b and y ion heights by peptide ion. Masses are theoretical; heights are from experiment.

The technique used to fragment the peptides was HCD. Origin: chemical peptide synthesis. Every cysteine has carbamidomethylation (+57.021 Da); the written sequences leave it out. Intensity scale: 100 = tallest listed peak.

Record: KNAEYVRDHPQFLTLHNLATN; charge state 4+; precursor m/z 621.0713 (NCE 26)
133.061	100	y1
234.108	49	y2
305.146	5	y3
404.204	2	b10(3+)
446.890	18	b11(3+)
488.746	6	b8(2+)
495.913	21	b12(3+)
533.607	6	b13(3+)
557.275	76	b9(2+)
567.290	2	b14(3+)
605.802	7	b10(2+)
650.671	17	b16(3+)
669.331	4	y6
669.831	9	b11(2+)
684.867	15	y12(2+)
688.685	88	b17(3+)
726.380	73	b18(3+)
743.365	10	b12(2+)
750.059	93	b19(3+)
782.416	2	y7
783.741	27	b20(3+)
785.061	4	y20(3+)
799.907	5	b13(2+)
850.431	2	b14(2+)
883.463	5	y8
906.973	10	b15(2+)
975.503	4	b16(2+)
976.485	4	b8
996.547	2	y9
1113.544	2	b9
1143.616	2	y10

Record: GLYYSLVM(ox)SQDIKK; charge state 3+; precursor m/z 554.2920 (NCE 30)
147.113	27	y1
171.113	41	b2
275.208	20	y2
334.176	18	b3
388.292	13	y3
433.226	9	y7(2+)
482.760	31	y8(2+)
503.319	9	y4
539.302	27	y9(2+)
582.818	100	y10(2+)
631.377	8	y5
664.350	81	y11(2+)
697.356	3	b6
718.409	37	y6
745.882	73	y12(2+)
865.445	50	y7
964.513	33	y8
1077.597	10	y9
1164.629	24	y10

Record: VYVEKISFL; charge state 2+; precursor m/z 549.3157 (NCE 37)
132.102	25	y1
263.139	100	b2
279.170	25	y2
362.207	8	b3
366.202	6	y3
479.286	4	y4
491.250	4	b4
607.381	30	y5
619.345	2	b5
732.429	4	b6
736.424	23	y6
819.461	4	b7
835.492	20	y7
998.556	3	y8

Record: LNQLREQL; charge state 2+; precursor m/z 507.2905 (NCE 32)
132.102	35	y1
228.134	35	b2
356.193	24	b3
441.743	38	b7(2+)
450.749	28	y7(2+)
545.304	48	y4
625.378	6	b5
658.388	82	y5
754.421	20	b6
786.447	100	y6
882.479	17	b7
900.490	85	y7

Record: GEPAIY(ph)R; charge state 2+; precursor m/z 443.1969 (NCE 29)
175.119	3	y1
187.071	8	b2
350.165	100	y5(2+)
418.149	8	y2
531.233	28	y3
602.270	39	y4
699.323	44	y5

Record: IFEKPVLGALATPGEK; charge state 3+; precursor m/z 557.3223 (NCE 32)
147.113	3	y1
215.618	2	y4(2+)
261.160	19	b2
266.142	1	y5(2+)
276.155	3	y2
333.177	7	y3
358.203	3	y7(2+)
390.202	6	b3
430.230	100	y4
442.766	4	b8(2+)
478.284	8	b9(2+)
478.774	3	y10(2+)
518.297	4	b4
531.277	37	y5
576.835	9	y12(2+)
602.314	65	y6
615.350	2	b5
640.882	9	y13(2+)
705.404	5	y14(2+)
714.419	18	b6
715.398	31	y7
778.938	10	y15(2+)
786.436	8	y8
827.503	6	b7
843.457	34	y9
884.524	11	b8
955.561	26	b9
956.541	19	y10
1055.609	2	y11
1068.645	1	b10
1152.662	18	y12

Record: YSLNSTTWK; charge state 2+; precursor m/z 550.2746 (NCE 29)
147.113	10	y1
251.103	50	b2
333.192	23	y2
364.187	1	b3
425.227	6	y7(2+)
434.240	13	y3
478.230	1	b4
535.287	9	y4
622.320	33	y5
736.362	81	y6
849.446	100	y7
936.479	97	y8

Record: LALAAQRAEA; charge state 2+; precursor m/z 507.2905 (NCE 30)
185.128	82	b2
219.098	2	y2
298.213	29	b3
323.169	2	y6(2+)
358.688	2	y7(2+)
362.727	2	b7(2+)
369.250	7	b4
415.230	14	y8(2+)
446.236	9	y4
568.345	2	b6
574.294	25	y5
645.331	77	y6
716.369	100	y7
724.446	2	b7
795.484	2	b8
829.453	67	y8
900.490	24	y9
924.526	2	b9

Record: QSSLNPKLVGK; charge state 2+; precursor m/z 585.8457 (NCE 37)
147.113	49	y1
204.134	86	y2
216.098	25	b2
303.130	10	b3
303.203	52	y3
321.221	12	y6(2+)
378.242	7	y7(2+)
416.287	36	y4
478.300	6	y9(2+)
544.382	12	y5
641.434	100	y6
755.477	20	y7
868.561	6	y8
955.594	18	y9
1024.579	5	b10

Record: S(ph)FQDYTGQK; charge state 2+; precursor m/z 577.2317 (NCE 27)
147.113	14	y1
275.171	3	y2
315.074	3	b2
332.193	18	y3
420.198	14	y7(2+)
433.241	26	y4
443.133	5	b3
493.733	5	y8(2+)
596.304	26	y5
711.331	100	y6
839.389	55	y7
986.458	11	y8

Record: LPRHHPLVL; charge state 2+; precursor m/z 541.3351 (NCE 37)
211.144	33	b2
231.170	7	y2
321.185	38	b5(2+)
367.245	9	b3
369.712	37	b6(2+)
426.254	25	b7(2+)
441.307	5	y4
475.788	4	b8(2+)
484.793	2	y8(2+)
504.304	24	b4
641.363	100	b5
738.416	2	b6
851.500	2	b7
968.579	3	y8

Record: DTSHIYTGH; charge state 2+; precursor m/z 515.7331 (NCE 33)
156.077	100	y1
213.098	41	y2
217.082	9	b2
314.146	28	y3
364.180	41	y6(2+)
407.696	29	y7(2+)
441.173	51	b4
458.220	13	y8(2+)
477.209	53	y4
554.257	29	b5
590.293	42	y5
717.320	9	b6
727.352	14	y6
814.384	10	y7
818.368	2	b7
875.389	8	b8